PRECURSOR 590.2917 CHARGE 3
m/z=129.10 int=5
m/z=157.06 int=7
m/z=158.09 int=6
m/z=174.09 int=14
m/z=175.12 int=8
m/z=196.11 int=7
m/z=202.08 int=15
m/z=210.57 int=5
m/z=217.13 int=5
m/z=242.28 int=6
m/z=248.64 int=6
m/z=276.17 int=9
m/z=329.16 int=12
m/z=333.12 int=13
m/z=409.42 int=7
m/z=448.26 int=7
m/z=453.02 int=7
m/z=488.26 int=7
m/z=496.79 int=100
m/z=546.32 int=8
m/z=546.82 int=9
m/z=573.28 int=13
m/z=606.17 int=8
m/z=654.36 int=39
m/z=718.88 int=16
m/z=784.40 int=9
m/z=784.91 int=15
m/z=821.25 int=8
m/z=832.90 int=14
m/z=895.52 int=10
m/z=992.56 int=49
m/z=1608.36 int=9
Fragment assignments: 175.12 is y1, 276.17 is y2, 895.52 is y7, 448.26 is y7^2, 992.56 is y8, 496.79 is y8^2, 546.32 is y9^2, 654.36 is y11^2, 718.88 is y12^2, 784.40 is y13^2, 202.08 is b2, 333.12 is b3, 158.09 is y1-NH3, 488.26 is y8-NH3^2, 174.09 is a2, 546.82 is y9^2 iso1
What it could be: {"NSMESEVPPKHKETR": "99%"}
Elemental formula: C73H121N23O26S | Mass error: -2.3 ppm | Protein: Beta-1,3-galactosyl-O-glycosyl-glycoprotein beta-1,6-N-acetylglucosaminyltransferase 3 (GCNT3, O95395) | Residues: 250-264 | Organism: Homo sapiens | Order taken from the database: N1-S2, S5-E6, P9-E13

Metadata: The material is from Homo sapiens. For digestion, trypsin was used. Method used for fragmentation: HCD.